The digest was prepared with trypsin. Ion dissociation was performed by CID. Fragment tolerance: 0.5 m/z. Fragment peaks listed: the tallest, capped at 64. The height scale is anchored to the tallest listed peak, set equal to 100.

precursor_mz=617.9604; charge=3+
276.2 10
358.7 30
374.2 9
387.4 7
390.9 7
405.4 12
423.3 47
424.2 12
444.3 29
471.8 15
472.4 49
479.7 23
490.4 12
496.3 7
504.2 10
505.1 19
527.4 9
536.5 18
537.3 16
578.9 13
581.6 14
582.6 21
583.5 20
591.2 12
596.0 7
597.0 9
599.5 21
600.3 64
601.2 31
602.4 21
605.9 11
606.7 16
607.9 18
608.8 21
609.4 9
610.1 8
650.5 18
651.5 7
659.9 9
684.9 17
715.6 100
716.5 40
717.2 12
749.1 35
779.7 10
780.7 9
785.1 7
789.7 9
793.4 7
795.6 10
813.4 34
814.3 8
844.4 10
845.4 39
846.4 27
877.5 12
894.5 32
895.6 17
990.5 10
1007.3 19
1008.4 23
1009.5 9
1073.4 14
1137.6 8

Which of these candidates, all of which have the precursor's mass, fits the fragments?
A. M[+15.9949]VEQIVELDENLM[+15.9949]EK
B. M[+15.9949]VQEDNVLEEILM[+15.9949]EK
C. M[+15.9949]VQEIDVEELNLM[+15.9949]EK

A fits best. The counts of b and y ions that match are 11 for A, 4 for B and 5 for C.

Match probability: 99%
Fragment annotation: 276.2 [y2]; 405.4 [y3-H2O]; 423.3 [y3]; 424.2 [y3 M+1]; 479.7 [b8 2+]; 504.2 [b4 or y8 2+]; 536.5 [y4]; 599.5 [b5-H2O]; 600.3 [b5-NH3]; 601.2 [b5-NH3 M+1]; 650.5 [y5]; 651.5 [y5 M+1]; 715.6 [b12 2+]; 845.4 [b7]; 846.4 [b7 M+1]; 894.5 [y7]; 895.6 [y7 M+1]; 1073.4 [b9]